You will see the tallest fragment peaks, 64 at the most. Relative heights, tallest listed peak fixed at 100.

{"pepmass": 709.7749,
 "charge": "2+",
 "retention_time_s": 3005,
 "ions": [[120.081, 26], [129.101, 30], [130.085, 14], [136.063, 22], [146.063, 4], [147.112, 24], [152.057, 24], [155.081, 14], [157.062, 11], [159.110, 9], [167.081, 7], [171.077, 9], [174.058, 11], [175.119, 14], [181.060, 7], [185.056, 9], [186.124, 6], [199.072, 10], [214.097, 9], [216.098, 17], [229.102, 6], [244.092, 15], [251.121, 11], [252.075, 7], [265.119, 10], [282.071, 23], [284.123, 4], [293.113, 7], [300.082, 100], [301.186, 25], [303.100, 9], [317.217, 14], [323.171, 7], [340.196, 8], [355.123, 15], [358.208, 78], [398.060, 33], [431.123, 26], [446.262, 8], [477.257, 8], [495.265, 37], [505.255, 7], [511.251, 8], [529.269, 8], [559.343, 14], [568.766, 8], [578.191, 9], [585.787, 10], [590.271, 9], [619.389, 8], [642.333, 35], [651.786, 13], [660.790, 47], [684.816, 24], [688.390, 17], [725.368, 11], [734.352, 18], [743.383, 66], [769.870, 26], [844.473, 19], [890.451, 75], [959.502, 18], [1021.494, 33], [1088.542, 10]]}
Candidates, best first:
#1 S[Phospho]DDMFTFHGPGK [99%]
Modifications: phosphorylation on S1 | Formula: C59H84N15O22PS | Precursor mass error: -1.5 ppm | Intensity explained: 59% | Cleavages seen: 9 of 11 | Protein match: E3 SUMO-protein ligase RanBP2 (RANBP2, P49792) | Residues: 1128-1139 | Protein's organism: Homo sapiens | Order taken from the database: S1-D2, P10-G11
Peak labels:
  300.08 b3-H3PO4
  358.21 y4
  890.45 y8
  743.38 y7
  660.79 p-H3PO4²⁺
  495.27 y5
  642.33 y6
  1021.49 y9
  398.06 b3
  129.10 y1-H2O
  431.12 b4-H3PO4
  120.08 immonium F
  301.19 y3
  147.11 y1
  130.09 y1-NH3
  155.08 GP internal
  725.37 y7-H2O
  185.06 b2-H3PO4
  578.19 b5-H3PO4
  511.25 y9²⁺
  340.20 y4-H2O
  568.77 y10²⁺
  186.12 y2-H2O

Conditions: Taxonomy: Homo sapiens. Urea lysis, trypsin digestion, Oasis HLB desalting, TiO2 phosphopeptide enrichment; LC-MS/MS on Dionex UltiMate 3000 with Q Exactive Plus, 60 min gradient, data-dependent HCD acquisition. Recorded for this sample: material: cancer cell line. The peptides come from proteins digested with trypsin. Tandem mass spectra were obtained on Q Exactive Plus.